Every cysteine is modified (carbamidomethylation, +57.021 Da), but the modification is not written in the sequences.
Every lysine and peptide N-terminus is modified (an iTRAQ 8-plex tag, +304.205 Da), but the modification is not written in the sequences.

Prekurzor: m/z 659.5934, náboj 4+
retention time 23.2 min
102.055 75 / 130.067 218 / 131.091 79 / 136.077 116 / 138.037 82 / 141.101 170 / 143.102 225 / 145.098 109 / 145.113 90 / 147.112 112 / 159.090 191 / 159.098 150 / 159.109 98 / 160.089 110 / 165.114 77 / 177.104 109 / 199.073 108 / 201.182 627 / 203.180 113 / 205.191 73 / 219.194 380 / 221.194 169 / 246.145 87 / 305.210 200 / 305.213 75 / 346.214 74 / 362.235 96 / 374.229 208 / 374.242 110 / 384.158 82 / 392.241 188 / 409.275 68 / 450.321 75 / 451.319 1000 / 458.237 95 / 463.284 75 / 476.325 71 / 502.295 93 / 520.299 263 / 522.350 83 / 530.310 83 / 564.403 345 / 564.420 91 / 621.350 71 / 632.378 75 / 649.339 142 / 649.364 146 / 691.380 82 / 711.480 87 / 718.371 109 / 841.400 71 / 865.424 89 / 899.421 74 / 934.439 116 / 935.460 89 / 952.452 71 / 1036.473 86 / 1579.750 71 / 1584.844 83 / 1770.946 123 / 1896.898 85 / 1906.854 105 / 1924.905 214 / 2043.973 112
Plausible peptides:
1. SQESESVEDRETWGFLK	0.99
Molecular formula: C101[13C]14H179N29[15N]2O39
Error: +2.2 ppm
Cleavages seen: 11 of 16
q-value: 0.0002
Measured neutral mass: 2634.344 Da
Stretches of unproven order: S4-E5, E8-T12
Assignments: y1 at 451.319, y2 at 564.403, b2 at 520.299, b14 at 1924.905, imm W at 159.090, b1 at 392.241, b3 at 649.339, y12 at 1770.946, b13++ at 934.439, b4-H2O at 718.371, b14-H2O at 1906.854, b2-H2O at 502.295, b5 at 865.424, y3 at 711.480, b15++ at 1036.473, a14 at 1896.898, y10 at 1584.844, imm E at 102.055, intact tag at 305.213, b6 at 952.452, a3 at 621.350, b12++ at 841.400

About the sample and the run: The sample was sourced from Arachis hypogaea. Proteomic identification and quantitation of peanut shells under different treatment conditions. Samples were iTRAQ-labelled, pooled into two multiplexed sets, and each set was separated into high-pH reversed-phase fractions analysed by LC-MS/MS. Experimental condition: run type: fraction series; material: shell; extract: high-pH reversed-phase peptide fraction; itraq channels: mixed treatment conditions. The digestion used trypsin. Instrument for these spectra: TripleTOF 5600.